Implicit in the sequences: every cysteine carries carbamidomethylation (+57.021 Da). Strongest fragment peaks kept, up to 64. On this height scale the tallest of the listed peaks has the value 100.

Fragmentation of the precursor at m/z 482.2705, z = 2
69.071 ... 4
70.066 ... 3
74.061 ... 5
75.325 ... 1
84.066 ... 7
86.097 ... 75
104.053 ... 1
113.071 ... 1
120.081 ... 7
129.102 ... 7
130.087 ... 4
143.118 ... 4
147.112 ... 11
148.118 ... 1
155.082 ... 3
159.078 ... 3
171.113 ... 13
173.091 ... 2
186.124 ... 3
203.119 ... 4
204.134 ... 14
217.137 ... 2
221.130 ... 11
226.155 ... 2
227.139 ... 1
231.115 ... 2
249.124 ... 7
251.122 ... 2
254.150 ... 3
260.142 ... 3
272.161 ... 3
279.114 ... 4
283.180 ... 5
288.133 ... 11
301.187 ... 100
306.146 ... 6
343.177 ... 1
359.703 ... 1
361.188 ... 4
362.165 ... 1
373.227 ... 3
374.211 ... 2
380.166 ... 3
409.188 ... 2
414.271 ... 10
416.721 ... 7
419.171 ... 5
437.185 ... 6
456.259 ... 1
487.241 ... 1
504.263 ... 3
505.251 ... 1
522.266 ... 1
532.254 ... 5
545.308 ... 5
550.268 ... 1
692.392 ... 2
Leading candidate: IGTFMIPGK (confident, 99%)
Mods: none
Elemental formula: C45H74N10O11S
Theoretical neutral mass: 962.5259 Da
Intensity explained: 85%
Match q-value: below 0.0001
Organism: Streptococcus pneumoniae
Observed mass: 962.526 Da
Order taken from the database: I1-G2
Ion assignments:
- y3, 301.187
- imm. L/I, 86.097
- y2, 204.134
- b2, 171.113
- y1, 147.112
- int TF-CO, 221.130
- int GTF-H2O, 288.133
- y4, 414.271
- y1-H2O, 129.102
- imm. F, 120.081
- int TF, 249.124
- y8-H2O^2, 416.721
- int GTF, 306.146
- int GTFM, 437.185
- y5, 545.308
- b5-H2O, 532.254
- imm. T, 74.061
- int FM, 279.114
- y1-NH3, 130.087
- a2, 143.118
- y2-H2O, 186.124
- int TFM, 380.166
- int PG, 155.082
- b3, 272.161
- b3-H2O, 254.150
- int GT, 159.078
- imm. P, 70.066
- int TF-H2O, 231.115
- int FM-CO, 251.122
- b5, 550.268
- y1+i, 148.118
- imm. M, 104.053

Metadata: The biological material was derived from Streptococcus pneumoniae TIGR4. The sample: strain: TIGR4; material: purified 70S ribosome; genotype: wild type; extract: in-gel trypsin digest, three gel slices. The peptides come from proteins digested with trypsin. The experiment used Q Exactive HF as its mass spectrometer.